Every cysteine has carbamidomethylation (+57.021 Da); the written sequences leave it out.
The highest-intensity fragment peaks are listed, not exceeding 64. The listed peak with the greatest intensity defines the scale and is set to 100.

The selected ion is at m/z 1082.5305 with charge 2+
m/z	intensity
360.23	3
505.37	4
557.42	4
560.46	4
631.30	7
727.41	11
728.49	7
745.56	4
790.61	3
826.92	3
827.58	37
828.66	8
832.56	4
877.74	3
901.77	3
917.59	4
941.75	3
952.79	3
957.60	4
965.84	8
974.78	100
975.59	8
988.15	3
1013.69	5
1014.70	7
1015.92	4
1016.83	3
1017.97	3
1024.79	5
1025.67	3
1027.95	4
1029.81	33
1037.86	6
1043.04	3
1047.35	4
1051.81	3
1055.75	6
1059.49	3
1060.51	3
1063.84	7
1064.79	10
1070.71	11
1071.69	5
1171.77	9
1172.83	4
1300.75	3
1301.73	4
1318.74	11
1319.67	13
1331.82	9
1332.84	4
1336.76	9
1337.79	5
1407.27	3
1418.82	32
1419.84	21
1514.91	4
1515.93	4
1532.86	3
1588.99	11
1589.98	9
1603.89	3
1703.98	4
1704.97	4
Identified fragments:
* 560.46 = y6
* 827.58 = y9
* 1013.69 = y10
* 1070.71 = y11
* 1171.77 = y12
* 1331.82 = y13
* 1418.82 = y14
* 1588.99 = y16
* 1703.98 = y17
* 974.78 = y19 2+
* 745.56 = b7
* 832.56 = b8
* 1336.76 = b12
* 1532.86 = b14
* 1603.89 = b15
* 965.84 = y19-H2O 2+
* 557.42 = b5-H2O
* 727.41 = b7-H2O
* 1318.74 = b12-H2O
* 1319.67 = b12-NH3
* 828.66 = y9 isotope
* 1071.69 = y11 isotope
* 1172.83 = y12 isotope
* 1332.84 = y13 isotope
* 1337.79 = b12 isotope
* 1419.84 = y14 isotope
* 1589.98 = y16 isotope
Matches:
#1 NTPFN[+0.9840]GISCTGWPVATIAAGK at M+1 - 90%
Modified residues: deamidation on N5 | Molecular formula: C96H147N25O30S | Intensity explained: 65% | Backbone bonds with an ion: 11 of 20 | Protein's organism: Bacillus subtilis | Neutral mass: 2163.046 Da (M+1 peak) | Order not shown by the fragments: N1-T2, P3-F4, G6-I7, P13-V14, T16-K21

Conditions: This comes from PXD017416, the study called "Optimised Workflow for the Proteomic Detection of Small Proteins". Organism: Bacillus subtilis subsp. subtilis str. 168. Sample details: strain: 168 trp+; material: cells (intracellular proteins); extract: Lys-C digest; method: LTQ Orbitrap Elite, CID. Precursor fragmentation: CID. Fragment m/z values are accurate only to about 0.5.